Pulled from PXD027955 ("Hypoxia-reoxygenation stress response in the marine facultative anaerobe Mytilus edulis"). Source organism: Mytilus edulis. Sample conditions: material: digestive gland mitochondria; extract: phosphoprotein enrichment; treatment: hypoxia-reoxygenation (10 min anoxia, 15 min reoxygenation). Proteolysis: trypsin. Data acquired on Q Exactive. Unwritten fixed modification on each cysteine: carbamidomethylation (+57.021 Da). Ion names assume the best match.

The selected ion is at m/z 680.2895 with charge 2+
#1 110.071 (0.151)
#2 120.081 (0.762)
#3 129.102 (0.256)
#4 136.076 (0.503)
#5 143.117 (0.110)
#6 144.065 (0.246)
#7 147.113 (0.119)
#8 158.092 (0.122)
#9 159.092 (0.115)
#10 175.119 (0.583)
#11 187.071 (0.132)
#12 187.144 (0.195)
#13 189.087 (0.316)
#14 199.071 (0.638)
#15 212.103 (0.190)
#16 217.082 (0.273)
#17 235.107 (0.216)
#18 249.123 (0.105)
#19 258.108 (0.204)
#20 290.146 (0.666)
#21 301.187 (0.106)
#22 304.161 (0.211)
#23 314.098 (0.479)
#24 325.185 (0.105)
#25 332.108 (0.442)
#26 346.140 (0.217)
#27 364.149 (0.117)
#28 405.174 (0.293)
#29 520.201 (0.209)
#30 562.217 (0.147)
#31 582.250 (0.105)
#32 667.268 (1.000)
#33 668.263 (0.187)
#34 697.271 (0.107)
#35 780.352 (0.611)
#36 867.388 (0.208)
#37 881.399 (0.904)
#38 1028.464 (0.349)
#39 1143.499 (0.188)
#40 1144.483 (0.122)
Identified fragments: 120.081 = imm(F), 158.092 = y1-NH3, 175.119 = y1, 189.087 = a2, 199.071 = b2-H2O, 217.082 = b2, 249.123 = FT internal, 290.146 = y2, 314.098 = b3-H2O, 332.108 = b3, 346.140 = TDF-H2O internal, 364.149 = TDF internal, 405.174 = y3, 520.201 = y4, 562.217 = b5-H2O, 667.268 = y5, 780.352 = y6, 881.399 = y7, 1028.464 = y8, 1143.499 = y9
ID: DTDFTIFDDDR [confident, 99%]
Monoisotopic mass: 1358.5626 Da
Bond coverage: 9 of 10
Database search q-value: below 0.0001
Neutral mass: 1358.564 Da
Residues the ladder does not order: D1-T2